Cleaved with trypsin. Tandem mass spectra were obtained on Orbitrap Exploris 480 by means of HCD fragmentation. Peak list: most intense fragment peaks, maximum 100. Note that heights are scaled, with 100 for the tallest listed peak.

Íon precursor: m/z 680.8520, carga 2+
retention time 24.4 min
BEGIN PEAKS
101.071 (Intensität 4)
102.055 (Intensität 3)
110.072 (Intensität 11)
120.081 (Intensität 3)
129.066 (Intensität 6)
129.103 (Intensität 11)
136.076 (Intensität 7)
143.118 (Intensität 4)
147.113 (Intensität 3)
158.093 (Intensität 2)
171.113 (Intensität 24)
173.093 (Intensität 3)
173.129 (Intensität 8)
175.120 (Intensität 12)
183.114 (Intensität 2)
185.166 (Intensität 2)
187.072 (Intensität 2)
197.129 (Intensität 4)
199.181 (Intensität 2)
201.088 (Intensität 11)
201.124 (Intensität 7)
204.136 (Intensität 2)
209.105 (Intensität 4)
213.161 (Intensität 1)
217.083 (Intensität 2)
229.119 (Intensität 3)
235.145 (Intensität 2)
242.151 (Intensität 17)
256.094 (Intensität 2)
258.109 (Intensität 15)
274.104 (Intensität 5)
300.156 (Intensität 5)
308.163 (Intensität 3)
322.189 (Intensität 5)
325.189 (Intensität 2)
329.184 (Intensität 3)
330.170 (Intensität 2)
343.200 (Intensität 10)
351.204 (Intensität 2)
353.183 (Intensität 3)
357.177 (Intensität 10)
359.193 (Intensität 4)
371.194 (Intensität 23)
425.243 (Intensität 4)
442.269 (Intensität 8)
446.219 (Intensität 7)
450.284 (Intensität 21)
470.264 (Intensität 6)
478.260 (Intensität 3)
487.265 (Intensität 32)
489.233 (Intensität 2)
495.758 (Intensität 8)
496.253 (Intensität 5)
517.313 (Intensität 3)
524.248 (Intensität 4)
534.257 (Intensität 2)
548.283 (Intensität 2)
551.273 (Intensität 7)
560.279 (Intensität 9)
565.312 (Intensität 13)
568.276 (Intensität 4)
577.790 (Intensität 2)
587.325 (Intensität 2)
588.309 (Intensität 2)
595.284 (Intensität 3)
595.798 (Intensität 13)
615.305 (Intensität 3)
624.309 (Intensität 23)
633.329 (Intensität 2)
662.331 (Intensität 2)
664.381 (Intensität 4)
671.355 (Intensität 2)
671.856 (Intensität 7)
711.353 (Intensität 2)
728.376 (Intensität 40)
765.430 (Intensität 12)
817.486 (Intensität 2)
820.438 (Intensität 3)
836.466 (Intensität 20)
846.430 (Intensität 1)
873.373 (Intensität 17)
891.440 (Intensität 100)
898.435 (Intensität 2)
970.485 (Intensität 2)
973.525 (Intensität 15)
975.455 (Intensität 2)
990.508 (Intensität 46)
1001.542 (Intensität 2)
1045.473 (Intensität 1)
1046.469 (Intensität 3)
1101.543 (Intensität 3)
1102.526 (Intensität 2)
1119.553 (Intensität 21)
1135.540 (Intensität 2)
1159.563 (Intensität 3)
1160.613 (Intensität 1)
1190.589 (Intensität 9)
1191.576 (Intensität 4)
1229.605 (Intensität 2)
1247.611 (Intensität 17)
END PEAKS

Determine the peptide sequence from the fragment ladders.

Neutral precursor mass: 1359.689 Da, from m/z 680.8520 at charge 2+.

Take water plus a proton (19.018) as the start and read the y series from the C-terminus:
y1 175.120: +156.102 = R
y2 322.189: +147.069 = F
y3 450.284: +128.095 = K
y4 565.312: +115.028 = D
y5 728.376: +163.064 = Y
y6 891.440: +163.064 = Y
y7 990.508: +99.068 = V
y8 1119.553: +129.045 = E
y9 1190.589: +71.036 = A
y10 1247.611: +57.022 = G
The gap from the last y ion to the whole peptide (MH+) is 113.09, which corresponds to L/I

b ladder, starting at 1.007 for a proton, read from the N-terminus:
b2 171.113: +170.106 = possibly A + V, or G + L/I (order not shown)
b3 242.151: +71.038 = A
b4 371.194: +129.043 = E
b5 470.264: +99.070 = V
b6 633.329: +163.065 = Y

For the matched peptide, LGAEVYYDKFR, the calculated mass is 1359.682 Da. Note that the steps do not separate L from I.

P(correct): 99%
Assigned peaks:
int. GA-CO 101.071
imm E 102.055
imm F 120.081
int. GA 129.066
imm Y 136.076
a2 143.118
y1-NH3 158.093
b2 171.113
int. AE-CO 173.093
y1 175.120
int. AE 201.088
int. EV-CO 201.124
int. EV 229.119
b3 242.151
int. GAE 258.109
int. AEV 300.156
y2 322.189
a4 343.200
b4-H2O 353.183
int. GAEV 357.177
b4 371.194
a5 442.269
y6(2+) 446.219
y3 450.284
b5 470.264
y7(2+) 495.758
y4-NH3 548.283
y8-H2O(2+) 551.273
y8(2+) 560.279
y4 565.312
y9(2+) 595.798
y10(2+) 624.309
b6 633.329
y5-NH3 711.353
y5 728.376
y6 891.440
y7 990.508
y8-H2O 1101.543
y8-NH3 1102.526
y8 1119.553
y9 1190.589
y10-H2O 1229.605
y10 1247.611